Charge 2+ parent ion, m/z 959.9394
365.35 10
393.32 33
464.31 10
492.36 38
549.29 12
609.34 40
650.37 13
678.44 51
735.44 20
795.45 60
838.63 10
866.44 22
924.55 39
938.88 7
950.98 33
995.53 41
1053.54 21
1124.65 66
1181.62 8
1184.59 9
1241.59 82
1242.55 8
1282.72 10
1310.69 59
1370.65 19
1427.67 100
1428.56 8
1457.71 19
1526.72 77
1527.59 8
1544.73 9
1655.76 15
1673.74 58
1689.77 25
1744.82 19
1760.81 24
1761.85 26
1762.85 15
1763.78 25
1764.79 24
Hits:
  (tmt)-YVGEGMEEGEFSEAR (confidence 99%)
PTMs: a TMT 6/10/11-plex tag on the N-terminus; Elemental formula: C79[13C]4H124N19[15N]O30S; Precursor mass error: +1.3 ppm; Intensity explained: 88%; Backbone bonds with an ion: 14 of 14; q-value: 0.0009; Measured neutral mass: 1917.864 Da; Peptide ends: one end was not made by the enzyme; Stretches of unproven order: none
Peak identities:
- 609.34: y5
- 795.45: y7 +GE
- 924.55: y8 +E
- 1053.54: y9 +E
- 1184.59: y10 +M
- 1241.59: y11 +G
- 1370.65: y12 +E
- 1427.67: y13 +G
- 1526.72: y14 +V
- 393.32: b1 +(tmt)-Y
- 492.36: b2 +V
- 549.29: b3 +G
- 678.44: b4 +E
- 735.44: b5 +G
- 866.44: b6 +M
- 995.53: b7 +E
- 1124.65: b8 +E
- 1181.62: b9 +G
- 1310.69: b10 +E
- 1457.71: b11 +F
- 1544.73: b12 +S
- 1673.74: b13 +E
- 1744.82: b14 +A
- 1655.76: b13-H2O
- 365.35: a1
- 464.31: a2
- 650.37: a4
- 838.63: a6
- 1282.72: a10
- 950.98: prec-H2O^2
- 1242.55: y11 M+1
- 1428.56: y13 M+1
- 1527.59: y14 M+1

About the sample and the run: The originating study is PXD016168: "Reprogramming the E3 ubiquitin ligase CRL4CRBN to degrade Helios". Species of origin: Homo sapiens. Digest: trypsin. Peptides were fragmented with CID and the spectra were recorded on Orbitrap Fusion Lumos. Expect fragment mass errors of up to 0.5 m/z.